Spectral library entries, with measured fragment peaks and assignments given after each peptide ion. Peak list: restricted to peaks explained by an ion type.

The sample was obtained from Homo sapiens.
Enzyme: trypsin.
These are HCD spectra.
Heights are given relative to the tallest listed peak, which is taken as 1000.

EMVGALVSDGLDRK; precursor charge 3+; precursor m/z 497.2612
102.06 : 219 [a1]
129.10 : 570 [y1-H2O]
130.09 : 424 [y1-NH3]
147.11 : 753 [y1]
228.13 : 277 [internal VGA]
233.10 : 300 [a2]
242.15 : 610 [internal GAL]
303.21 : 200 [y2]
341.22 : 253 [internal VGAL]
342.15 : 169 [b3-H2O]
395.71 : 178 [y7 2+]
445.24 : 350 [y8 2+]
501.78 : 279 [y9 2+]
537.30 : 179 [y10 2+]
565.81 : 706 [y11 2+]
588.35 : 424 [y5]
615.35 : 280 [y12 2+]
672.33 : 286 [b13 2+]
703.37 : 214 [y6]
790.41 : 1000 [y7]
889.48 : 417 [y8]
Conf.: 99%